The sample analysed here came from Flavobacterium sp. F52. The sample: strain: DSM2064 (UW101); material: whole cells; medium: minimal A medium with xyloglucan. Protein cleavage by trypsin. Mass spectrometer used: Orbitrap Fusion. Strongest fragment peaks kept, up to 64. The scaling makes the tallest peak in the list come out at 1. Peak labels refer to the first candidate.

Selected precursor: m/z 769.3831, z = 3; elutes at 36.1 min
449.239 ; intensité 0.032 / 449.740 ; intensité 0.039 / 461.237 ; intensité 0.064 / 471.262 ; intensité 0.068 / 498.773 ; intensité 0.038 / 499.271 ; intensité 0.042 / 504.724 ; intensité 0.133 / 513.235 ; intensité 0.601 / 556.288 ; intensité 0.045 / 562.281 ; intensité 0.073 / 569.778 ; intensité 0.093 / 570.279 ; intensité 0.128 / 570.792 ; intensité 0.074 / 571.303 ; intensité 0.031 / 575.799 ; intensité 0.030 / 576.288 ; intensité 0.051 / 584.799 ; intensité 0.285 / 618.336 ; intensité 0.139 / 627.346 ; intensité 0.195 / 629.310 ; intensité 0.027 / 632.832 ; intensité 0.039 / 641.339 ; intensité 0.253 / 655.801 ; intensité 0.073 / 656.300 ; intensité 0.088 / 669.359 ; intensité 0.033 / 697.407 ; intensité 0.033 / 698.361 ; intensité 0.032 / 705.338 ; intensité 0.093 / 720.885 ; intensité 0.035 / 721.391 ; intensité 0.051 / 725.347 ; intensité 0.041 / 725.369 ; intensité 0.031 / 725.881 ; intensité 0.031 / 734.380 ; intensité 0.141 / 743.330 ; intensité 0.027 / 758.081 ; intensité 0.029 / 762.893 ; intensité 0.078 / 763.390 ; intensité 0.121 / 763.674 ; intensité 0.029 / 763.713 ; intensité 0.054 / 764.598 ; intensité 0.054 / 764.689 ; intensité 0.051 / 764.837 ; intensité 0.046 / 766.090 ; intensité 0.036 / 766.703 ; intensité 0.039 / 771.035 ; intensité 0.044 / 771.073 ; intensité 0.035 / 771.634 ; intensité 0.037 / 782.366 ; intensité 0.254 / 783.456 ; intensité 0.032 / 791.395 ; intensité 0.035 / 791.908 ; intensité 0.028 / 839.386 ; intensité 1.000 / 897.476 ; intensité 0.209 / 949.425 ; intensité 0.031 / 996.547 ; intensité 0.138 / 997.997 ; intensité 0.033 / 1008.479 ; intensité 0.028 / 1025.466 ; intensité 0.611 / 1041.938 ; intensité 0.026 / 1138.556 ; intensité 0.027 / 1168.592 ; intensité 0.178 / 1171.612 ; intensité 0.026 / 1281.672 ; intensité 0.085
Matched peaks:
- b8 2+, 449.239
- y5, 461.237
- b4, 471.262
- b9 2+, 498.773
- b9 2+ iso1, 499.271
- y10-NH3 2+, 504.724
- y10 2+, 513.235
- b10 2+, 556.288
- y6, 562.281
- y11 2+, 569.778
- y11 2+ iso1, 570.279
- b11-H2O 2+, 575.799
- b11-NH3 2+, 576.288
- b11 2+, 584.799
- b12-NH3 2+, 632.832
- b12 2+, 641.339
- y13 2+, 655.801
- y13 2+ iso1, 656.300
- b6, 669.359
- y14 2+, 705.338
- y7, 725.347
- b13-H2O 2+, 725.369
- b13 2+, 734.380
- b14 2+, 762.893
- b14 2+ iso1, 763.390
- precursor-NH3 3+, 763.713
- y8, 782.366
- b15 2+, 791.395
- y9, 839.386
- b8, 897.476
- b9, 996.547
- y10, 1025.466
- y11, 1138.556
- b11, 1168.592
- b12, 1281.672
Best match: NSIRPTLDVN(+0.98)GIWGGYTGEGAK
Conf.: firm
Formula: C101H156N28O34; Neutral mass: 2305.127 Da; Stretches of unproven order: N1-R4, P5-T6, L7-D8, G18-K22